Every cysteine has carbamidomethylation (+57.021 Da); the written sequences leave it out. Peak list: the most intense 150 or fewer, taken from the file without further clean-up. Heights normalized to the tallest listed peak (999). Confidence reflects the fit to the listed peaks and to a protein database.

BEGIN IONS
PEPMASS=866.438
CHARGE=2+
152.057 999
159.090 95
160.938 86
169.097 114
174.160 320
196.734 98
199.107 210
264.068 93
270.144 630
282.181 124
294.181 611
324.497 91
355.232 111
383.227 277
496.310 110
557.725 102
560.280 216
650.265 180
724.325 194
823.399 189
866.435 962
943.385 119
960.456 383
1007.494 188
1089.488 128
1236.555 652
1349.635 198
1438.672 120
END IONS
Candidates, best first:
1) TPALIFEHVNNSDFK (confident)
Monoisotopic mass: 1730.8628 Da; Intensity explained: 66%; Protein: Casein kinase II subunit alpha (kin-3, P18334); Measured neutral mass: 1730.861 Da; Residues whose order the peaks leave open: T1-P2, N10-D13, F14-K15
Fragment assignments: 294.181 y2, 724.325 y6, 823.399 y7, 960.456 y8, 1089.488 y9, 1236.555 y10, 1349.635 y11, 199.107 b2, 270.144 b3, 383.227 b4, 496.310 b5, 1438.672 b13, 355.232 a4, 866.435 precursor^2+, 169.097 PA internal, 282.181 PAL internal

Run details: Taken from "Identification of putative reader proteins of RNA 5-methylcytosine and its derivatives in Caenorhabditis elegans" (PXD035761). The sample material stems from Caenorhabditis elegans. Sample details: material: whole worm lysate, RNA bait pulldown; time: gravid adult; medium: NGM plates with E. coli HB101. The digestion used trypsin. Which instrument? Q Exactive. Multiply charged fragments may be listed at their singly charged m/z, since the data were charge-deconvoluted.